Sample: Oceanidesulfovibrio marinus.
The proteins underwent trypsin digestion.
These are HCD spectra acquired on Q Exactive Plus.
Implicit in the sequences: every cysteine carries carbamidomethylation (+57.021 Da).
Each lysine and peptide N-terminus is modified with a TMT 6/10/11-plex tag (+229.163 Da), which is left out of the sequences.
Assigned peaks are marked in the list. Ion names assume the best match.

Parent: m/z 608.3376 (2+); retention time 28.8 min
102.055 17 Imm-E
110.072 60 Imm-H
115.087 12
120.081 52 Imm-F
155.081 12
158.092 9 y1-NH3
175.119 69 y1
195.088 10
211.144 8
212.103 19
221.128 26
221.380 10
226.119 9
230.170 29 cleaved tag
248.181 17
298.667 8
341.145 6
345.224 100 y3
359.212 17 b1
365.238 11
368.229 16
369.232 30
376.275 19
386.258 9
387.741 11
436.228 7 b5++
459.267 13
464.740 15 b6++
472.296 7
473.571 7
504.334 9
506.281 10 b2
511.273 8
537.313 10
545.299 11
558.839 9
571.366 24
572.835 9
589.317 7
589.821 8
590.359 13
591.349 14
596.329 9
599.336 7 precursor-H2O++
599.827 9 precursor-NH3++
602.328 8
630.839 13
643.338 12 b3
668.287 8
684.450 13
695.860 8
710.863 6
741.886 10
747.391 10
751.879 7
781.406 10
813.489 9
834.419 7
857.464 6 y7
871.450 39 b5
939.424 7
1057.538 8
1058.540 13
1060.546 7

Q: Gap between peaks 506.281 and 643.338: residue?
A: With a residue mass of 137.059, histidine (H) matches the gap of 137.057.

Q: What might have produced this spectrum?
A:
  EFHIDGIR	fairly confident

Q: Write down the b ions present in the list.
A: b1, b2, b3, b5 and b6.

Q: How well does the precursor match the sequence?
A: Theory gives m/z 608.3378; the error is then -0.3 ppm.

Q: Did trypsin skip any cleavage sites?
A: None present.

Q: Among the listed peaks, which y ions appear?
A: y1, y3 and y7.